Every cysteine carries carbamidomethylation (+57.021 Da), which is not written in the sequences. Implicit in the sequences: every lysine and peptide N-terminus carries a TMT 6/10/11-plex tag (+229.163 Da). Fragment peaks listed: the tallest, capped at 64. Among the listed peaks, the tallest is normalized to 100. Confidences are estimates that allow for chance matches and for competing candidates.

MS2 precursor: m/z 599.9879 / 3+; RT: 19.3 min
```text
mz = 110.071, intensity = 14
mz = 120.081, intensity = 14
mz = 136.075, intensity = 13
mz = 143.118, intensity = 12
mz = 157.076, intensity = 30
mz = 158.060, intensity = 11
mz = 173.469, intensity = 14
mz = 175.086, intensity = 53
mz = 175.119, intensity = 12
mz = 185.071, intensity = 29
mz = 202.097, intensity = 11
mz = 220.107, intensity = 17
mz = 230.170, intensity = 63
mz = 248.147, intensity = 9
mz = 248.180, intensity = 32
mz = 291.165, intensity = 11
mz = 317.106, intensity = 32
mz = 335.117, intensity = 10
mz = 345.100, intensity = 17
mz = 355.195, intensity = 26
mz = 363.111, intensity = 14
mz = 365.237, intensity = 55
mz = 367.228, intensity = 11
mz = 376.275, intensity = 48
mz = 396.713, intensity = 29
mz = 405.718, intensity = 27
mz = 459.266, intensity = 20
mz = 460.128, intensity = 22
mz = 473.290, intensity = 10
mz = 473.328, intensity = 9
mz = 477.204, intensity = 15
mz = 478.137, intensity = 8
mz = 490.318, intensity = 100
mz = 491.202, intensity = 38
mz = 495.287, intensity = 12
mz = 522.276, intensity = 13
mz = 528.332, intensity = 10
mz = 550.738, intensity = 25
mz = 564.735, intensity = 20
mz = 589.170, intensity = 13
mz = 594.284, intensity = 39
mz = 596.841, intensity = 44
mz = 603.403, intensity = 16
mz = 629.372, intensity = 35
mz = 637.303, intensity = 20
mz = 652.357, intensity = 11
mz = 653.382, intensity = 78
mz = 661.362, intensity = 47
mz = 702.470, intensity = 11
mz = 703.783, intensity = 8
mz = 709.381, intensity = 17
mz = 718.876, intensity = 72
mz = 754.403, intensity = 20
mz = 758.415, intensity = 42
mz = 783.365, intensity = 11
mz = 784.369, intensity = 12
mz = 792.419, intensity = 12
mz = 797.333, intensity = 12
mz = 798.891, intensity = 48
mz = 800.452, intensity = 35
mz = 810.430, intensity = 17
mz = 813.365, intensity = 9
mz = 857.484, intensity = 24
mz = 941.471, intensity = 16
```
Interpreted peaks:
110.071	Imm-H
175.119	y1
230.170	intact tag
248.147	b2++
355.195	b4++
367.228	b1
396.713	b5-H2O++
405.718	b5++
459.266	y4
495.287	b2
594.284	y11-NH3++
629.372	y6
709.381	b4
758.415	y7
792.419	b5-H2O
810.430	b5
857.484	y8
941.471	b6
Putative peptide: HQVDTMVEGIGINR
Conf.: 0.99
Lower-ranked matches: none in contention
PTMs: only the fixed ones; Theoretical neutral mass: 1796.9406 Da; Error: +0.7 ppm; Share of listed intensity explained: 27%; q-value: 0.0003; Neutral mass: 1796.942 Da; Residues whose order the peaks leave open: V3-D4, G9-I10, G11-N13

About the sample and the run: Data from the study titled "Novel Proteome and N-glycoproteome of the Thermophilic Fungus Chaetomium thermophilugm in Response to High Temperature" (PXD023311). The sample was prepared from Thermochaetoides thermophila. Proteolytic enzyme: trypsin. Spectra were acquired by HCD fragmentation; the instrument was Q Exactive Plus.